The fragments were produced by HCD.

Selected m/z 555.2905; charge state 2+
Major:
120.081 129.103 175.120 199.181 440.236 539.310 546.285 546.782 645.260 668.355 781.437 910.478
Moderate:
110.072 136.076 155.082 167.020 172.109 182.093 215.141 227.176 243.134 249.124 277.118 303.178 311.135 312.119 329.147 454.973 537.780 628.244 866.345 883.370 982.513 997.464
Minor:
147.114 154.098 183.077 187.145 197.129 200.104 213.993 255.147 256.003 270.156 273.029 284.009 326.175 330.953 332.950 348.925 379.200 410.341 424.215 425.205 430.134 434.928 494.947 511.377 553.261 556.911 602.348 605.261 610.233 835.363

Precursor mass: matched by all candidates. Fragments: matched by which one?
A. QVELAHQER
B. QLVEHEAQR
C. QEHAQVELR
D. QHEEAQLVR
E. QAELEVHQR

E.

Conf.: 99%
Ions assigned: y1 at 175.12, y2 at 303.18, y3 at 440.24, y4 at 539.31, y4^2 at 270.16, y5 at 668.36, y6 at 781.44, y7 at 910.48, b2 at 200.10, b3 at 329.15, b2-H2O at 182.09, b2-NH3 at 183.08, b3-H2O at 311.14, b3-NH3 at 312.12, b4-H2O at 424.22, b4-NH3 at 425.21, b5-H2O at 553.26, a2 at 172.11, parent-H2O^2 at 546.29, parent-NH3^2 at 546.78, internal-EL-CO at 215.14, internal-EL at 243.13, Imm-H at 110.07